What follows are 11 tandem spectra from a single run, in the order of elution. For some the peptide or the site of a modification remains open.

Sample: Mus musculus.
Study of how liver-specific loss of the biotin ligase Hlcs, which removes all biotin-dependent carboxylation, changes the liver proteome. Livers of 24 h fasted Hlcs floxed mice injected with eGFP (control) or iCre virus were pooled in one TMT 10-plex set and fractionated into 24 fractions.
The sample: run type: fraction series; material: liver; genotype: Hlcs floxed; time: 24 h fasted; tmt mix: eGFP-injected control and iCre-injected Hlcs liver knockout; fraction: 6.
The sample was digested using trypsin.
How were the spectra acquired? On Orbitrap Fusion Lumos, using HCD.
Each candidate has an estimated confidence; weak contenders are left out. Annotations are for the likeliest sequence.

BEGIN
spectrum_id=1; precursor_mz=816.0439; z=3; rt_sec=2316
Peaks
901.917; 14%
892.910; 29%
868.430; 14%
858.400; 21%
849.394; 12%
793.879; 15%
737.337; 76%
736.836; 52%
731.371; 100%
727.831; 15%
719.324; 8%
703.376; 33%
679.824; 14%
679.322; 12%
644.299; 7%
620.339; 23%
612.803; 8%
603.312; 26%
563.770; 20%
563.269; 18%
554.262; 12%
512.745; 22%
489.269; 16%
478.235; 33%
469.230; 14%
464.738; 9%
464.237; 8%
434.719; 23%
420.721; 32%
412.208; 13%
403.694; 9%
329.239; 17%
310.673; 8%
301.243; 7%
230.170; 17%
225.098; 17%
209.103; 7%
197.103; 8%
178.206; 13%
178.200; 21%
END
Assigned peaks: 197.103 [internal-HS-CO], 209.103 [internal-HA], 225.098 [internal-HS], 230.170 [whole tag], 301.243 [a1], 329.239 [b1], 434.719 [b5++], 469.230 [b6-H2O++], 478.235 [b6++], 489.269 [b2], 512.745 [b7-H2O++], 563.269 [b8-H2O++], 563.770 [b8-H2O++ 13C], 603.312 [b3], 612.803 [b9-H2O++], 644.299 [y6], 679.322 [b10++], 679.824 [b10++ 13C], 703.376 [a4], 727.831 [b11-H2O++], 731.371 [b4], 736.836 [b11++], 737.337 [b11++ 13C], 868.430 [b5]
Assignment: (+229.16)-VC(+57.02)NQHSSTVDDIESHAQTST with an M+1 precursor - high, 90%
Mods: a TMT 6/10/11-plex tag on the N-terminus and carbamidomethylation on C2 | Protein: Isoform 2 of Cytoplasmic phosphatidylinositol transfer protein 1 (Pitpnc1, Q8K4R4-2)

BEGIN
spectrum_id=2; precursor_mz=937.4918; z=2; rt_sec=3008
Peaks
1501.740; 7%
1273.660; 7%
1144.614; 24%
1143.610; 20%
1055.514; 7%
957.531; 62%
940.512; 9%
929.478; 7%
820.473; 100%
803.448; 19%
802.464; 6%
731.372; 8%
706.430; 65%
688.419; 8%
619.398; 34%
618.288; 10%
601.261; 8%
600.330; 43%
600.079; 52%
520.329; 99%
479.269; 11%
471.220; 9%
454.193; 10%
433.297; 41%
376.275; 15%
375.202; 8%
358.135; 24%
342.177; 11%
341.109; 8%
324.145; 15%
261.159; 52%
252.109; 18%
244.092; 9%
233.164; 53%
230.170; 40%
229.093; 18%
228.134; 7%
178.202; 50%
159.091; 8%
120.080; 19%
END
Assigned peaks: 120.080 [imm F], 159.091 [imm W], 228.134 [internal-IN], 229.093 [internal-NN], 230.170 [whole tag], 233.164 [a2], 244.092 [internal-NE], 252.109 [internal-HN], 261.159 [b2], 324.145 [internal-WH], 342.177 [internal-INN], 358.135 [internal-NNE], 375.202 [internal-FIN], 376.275 [y1], 433.297 [y2], 471.220 [internal-INNE], 479.269 [y7++], 520.329 [y3], 619.398 [y4], 688.419 [y5-H2O], 706.430 [y5], 731.372 [b6], 802.464 [y6-H2O], 803.448 [y6-NH3], 820.473 [y6], 940.512 [y7-NH3], 957.531 [y7], 1143.610 [y8], 1144.614 [y8 13C]
Assignment: IFINNEWHNSVSGK(+229.16) - very high, 99%
Mods: a TMT 6/10/11-plex tag on K14 | Protein: Aldehyde dehydrogenase 1A1 (Aldh1a1, P24549)

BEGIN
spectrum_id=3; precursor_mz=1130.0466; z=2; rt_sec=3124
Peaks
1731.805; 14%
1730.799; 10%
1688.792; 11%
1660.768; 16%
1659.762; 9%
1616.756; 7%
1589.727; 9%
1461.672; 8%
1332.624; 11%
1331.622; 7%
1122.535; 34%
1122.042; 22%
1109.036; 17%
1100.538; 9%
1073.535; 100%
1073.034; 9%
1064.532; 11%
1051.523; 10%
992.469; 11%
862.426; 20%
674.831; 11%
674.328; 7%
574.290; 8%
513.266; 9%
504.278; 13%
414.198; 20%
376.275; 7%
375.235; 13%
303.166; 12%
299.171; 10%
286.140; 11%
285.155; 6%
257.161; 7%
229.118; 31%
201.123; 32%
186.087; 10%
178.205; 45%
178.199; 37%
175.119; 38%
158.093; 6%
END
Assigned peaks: 158.093 [y1-NH3], 175.119 [y1], 201.123 [a2], 229.118 [b2], 257.161 [y2-NH3], 285.155 [internal-GQV], 286.140 [b3], 299.171 [internal-LGQ], 375.235 [y3], 414.198 [b4], 504.278 [y4], 513.266 [b5], 574.290 [y10++], 674.328 [y12++], 674.831 [y12++ 13C], 862.426 [y8]
Assignment: DLGQVAAQEAEREGATEETVR - very high, 99%
Mods: none | Protein: Methylthioribose-1-phosphate isomerase (Mri1, Q9CQT1)

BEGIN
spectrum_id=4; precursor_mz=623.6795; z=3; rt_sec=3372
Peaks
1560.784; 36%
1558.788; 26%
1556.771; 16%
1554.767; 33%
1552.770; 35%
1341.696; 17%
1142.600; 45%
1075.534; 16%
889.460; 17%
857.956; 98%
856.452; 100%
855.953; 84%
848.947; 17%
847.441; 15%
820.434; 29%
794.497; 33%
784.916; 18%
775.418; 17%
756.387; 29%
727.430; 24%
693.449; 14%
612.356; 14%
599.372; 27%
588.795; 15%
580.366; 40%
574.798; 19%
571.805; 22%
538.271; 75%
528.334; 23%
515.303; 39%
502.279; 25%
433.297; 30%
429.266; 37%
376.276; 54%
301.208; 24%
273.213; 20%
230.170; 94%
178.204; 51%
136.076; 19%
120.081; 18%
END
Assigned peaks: 120.081 [imm F], 230.170 [whole tag], 273.213 [a1], 301.208 [b1], 376.276 [y1], 429.266 [b2], 433.297 [y2], 528.334 [b3], 571.805 [y9++], 580.366 [y3], 599.372 [b4], 693.449 [y4], 727.430 [b5], 784.916 [y13++], 794.497 [y5], 1075.534 [b9], 1142.600 [y9], 1341.696 [y11]
Assignment: (+229.16)-AQVAQPGGDTIFGK(+229.16) with a sodium ion in place of a proton (+21.982 Da) (unlocalised) - high, 90%
Protein: Adenosine 5'-monophosphoramidase HINT1 (Hint1, P70349)

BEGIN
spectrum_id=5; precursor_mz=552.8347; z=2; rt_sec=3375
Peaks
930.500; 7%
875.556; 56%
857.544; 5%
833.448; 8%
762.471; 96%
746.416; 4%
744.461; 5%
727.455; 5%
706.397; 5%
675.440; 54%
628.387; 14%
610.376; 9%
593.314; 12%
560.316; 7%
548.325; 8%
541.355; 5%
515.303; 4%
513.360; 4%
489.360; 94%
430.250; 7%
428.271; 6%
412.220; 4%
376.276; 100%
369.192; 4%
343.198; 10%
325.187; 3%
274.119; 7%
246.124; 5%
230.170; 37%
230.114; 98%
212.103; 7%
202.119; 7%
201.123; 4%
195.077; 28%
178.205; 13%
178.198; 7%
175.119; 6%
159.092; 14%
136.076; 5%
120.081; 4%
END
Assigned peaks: 159.092 [imm W], 201.123 [internal-LS], 202.119 [a2], 212.103 [b2-H2O], 230.114 [b2], 230.170 [whole tag], 246.124 [internal-SW-CO], 274.119 [internal-SW], 325.187 [b3-H2O], 343.198 [b3], 376.276 [y1], 412.220 [b4-H2O], 489.360 [y2], 675.440 [y3], 744.461 [y4-H2O], 762.471 [y4], 857.544 [y5-H2O], 875.556 [y5]
Assignment: TQLSWLK(+229.16) - very high, 99%
Mods: a TMT 6/10/11-plex tag on K7 | Protein: Tartrate-resistant acid phosphatase type 5 (Acp5, Q05117)

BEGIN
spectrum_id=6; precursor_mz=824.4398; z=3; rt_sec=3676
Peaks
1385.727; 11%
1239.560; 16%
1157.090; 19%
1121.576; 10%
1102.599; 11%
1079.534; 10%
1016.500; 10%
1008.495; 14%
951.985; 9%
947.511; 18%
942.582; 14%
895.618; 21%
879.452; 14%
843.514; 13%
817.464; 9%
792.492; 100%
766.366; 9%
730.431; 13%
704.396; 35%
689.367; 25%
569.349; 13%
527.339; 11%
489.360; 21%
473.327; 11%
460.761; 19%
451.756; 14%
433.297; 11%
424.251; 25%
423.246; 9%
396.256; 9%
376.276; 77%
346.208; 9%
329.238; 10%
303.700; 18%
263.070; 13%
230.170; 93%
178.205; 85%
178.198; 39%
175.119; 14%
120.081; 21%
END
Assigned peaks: 120.081 [imm F], 230.170 [whole tag], 376.276 [y1], 489.360 [y2], 569.349 [b3], 817.464 [b5], 951.985 [y14++], 1016.500 [y15++], 1102.599 [b8]
Assignment: (+229.16)-PLEFTVADRDASQC(+57.02)YIK(+229.16) - high, 85%; or something else - very low, 15%
Mods: a TMT 6/10/11-plex tag on the N-terminus, carbamidomethylation on C14 and a TMT 6/10/11-plex tag on K17

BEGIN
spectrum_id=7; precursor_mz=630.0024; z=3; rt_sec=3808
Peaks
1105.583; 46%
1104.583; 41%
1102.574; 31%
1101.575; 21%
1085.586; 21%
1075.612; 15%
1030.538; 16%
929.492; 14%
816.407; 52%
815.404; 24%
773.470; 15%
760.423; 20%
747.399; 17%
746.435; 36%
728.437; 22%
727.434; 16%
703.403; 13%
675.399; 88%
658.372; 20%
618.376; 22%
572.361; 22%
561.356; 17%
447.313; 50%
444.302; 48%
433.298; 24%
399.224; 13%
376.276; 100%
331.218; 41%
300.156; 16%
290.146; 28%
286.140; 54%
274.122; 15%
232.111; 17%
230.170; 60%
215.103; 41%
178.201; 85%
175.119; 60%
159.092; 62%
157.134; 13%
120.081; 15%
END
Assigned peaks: 159.092 [imm W], 215.103 [b2], 230.170 [whole tag], 286.140 [b3], 300.156 [internal-DAI], 376.276 [y1], 399.224 [b4], 447.313 [y2], 561.356 [y3], 618.376 [y4], 658.372 [y5-NH3], 675.399 [y5], 746.435 [y6]
Assignment: VDAILC(+57.02)VAGGWAGGNAK(+229.16) - very high, 99%
Mods: carbamidomethylation on C6 and a TMT 6/10/11-plex tag on K17 | Protein: Dihydropteridine reductase (Qdpr, Q8BVI4)

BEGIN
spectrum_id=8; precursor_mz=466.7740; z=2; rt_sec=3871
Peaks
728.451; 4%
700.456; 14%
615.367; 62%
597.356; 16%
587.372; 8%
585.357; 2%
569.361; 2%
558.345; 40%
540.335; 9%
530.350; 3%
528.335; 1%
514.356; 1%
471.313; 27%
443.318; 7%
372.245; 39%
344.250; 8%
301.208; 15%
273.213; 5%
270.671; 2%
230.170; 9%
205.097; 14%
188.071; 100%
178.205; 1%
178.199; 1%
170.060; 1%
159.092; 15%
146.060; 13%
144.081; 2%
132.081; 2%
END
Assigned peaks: 159.092 [imm W], 205.097 [y1], 230.170 [whole tag], 273.213 [a1], 301.208 [b1], 344.250 [a2], 372.245 [b2], 443.318 [a3], 471.313 [b3], 530.350 [a4], 540.335 [b4-H2O], 558.345 [b4], 587.372 [a5], 597.356 [b5-H2O], 615.367 [b5], 700.456 [a6], 728.451 [b6]
Assignment: (+229.16)-AAVSGLW - very high, 99%
Mods: a TMT 6/10/11-plex tag on the N-terminus

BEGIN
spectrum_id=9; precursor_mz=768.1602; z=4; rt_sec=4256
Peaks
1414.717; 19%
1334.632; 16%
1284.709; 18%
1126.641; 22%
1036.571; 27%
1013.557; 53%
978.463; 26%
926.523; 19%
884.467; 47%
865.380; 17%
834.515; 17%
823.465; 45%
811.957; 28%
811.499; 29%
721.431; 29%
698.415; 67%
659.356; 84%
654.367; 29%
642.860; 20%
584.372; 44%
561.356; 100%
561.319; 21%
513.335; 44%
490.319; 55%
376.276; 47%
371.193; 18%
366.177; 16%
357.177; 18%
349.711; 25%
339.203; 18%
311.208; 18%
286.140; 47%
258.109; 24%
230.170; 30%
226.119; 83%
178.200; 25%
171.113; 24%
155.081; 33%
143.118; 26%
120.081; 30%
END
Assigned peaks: 120.081 [imm F], 230.170 [whole tag], 561.319 [y4], 659.356 [b4], 884.467 [b6]
Assignment: (+229.16)-LNSDPQFVLAQNVGTTHDLLDIC(+57.02)LR with an M+1 precursor - low, 55%; or something else - low, 45%

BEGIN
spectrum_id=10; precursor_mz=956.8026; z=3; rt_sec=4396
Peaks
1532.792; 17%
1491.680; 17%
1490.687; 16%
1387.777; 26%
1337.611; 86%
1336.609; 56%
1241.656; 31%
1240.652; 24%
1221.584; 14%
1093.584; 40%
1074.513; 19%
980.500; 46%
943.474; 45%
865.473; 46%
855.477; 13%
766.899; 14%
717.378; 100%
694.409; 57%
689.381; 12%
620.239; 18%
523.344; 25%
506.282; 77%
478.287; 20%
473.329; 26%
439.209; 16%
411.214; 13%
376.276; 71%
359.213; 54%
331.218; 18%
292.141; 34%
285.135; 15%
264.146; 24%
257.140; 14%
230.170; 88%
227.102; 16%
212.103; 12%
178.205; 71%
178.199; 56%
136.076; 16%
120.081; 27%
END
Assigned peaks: 120.081 [imm F], 212.103 [internal-PN], 227.102 [internal-PE], 230.170 [whole tag], 257.140 [internal-HF-CO], 285.135 [internal-HF], 292.141 [internal-PGH], 331.218 [a1], 359.213 [b1], 376.276 [y1], 439.209 [internal-PGHF], 478.287 [a2], 506.282 [b2], 523.344 [y2], 620.239 [internal-PEMFD], 689.381 [a4], 694.409 [y4], 717.378 [b4], 865.473 [y6], 943.474 [b6], 980.500 [y7], 1074.513 [b7], 1093.584 [y8], 1221.584 [b8], 1240.652 [y9], 1241.656 [y9 13C], 1336.609 [b9], 1337.611 [b9 13C], 1490.687 [b11], 1491.680 [b11 13C]
Assignment: (+229.16)-EFPNPEMFDPGHFLN(+0.98)GNGNFK(+229.16) with an M+1 precursor - high, 90%
Mods: a TMT 6/10/11-plex tag on the N-terminus, deamidation on N15 and a TMT 6/10/11-plex tag on K21 | Protein: Cytochrome P450 2C29 (Cyp2c29, Q64458)

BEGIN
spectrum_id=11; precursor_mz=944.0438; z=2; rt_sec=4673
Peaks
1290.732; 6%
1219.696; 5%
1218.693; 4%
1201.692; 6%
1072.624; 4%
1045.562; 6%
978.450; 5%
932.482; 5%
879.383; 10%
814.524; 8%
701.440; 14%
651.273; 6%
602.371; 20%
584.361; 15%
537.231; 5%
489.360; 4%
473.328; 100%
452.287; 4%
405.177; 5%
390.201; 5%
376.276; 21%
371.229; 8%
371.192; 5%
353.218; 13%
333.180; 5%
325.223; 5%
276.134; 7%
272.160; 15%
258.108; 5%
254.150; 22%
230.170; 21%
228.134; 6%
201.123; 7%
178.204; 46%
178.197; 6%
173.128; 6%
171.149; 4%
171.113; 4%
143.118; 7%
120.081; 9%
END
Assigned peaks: 120.081 [imm F], 143.118 [a2], 171.113 [b2], 173.128 [internal-TV-CO], 201.123 [internal-TV], 228.134 [internal-VQ], 230.170 [whole tag], 254.150 [b3-H2O], 258.108 [internal-QE], 272.160 [b3], 276.134 [internal-FQ], 353.218 [b4-H2O], 371.192 [internal-QEL], 371.229 [b4], 376.276 [y1], 405.177 [internal-FQE], 452.287 [b5-H2O], 473.328 [y2], 584.361 [y3-H2O], 602.371 [y3], 701.440 [y4], 814.524 [y5], 1218.693 [y8], 1219.696 [y8 13C]
Assignment: GLTVVQAFQELVEPK(+229.16) - very high, 99%
Mods: a TMT 6/10/11-plex tag on K15 | Protein: Farnesyl pyrophosphate synthase (Fdps, Q920E5)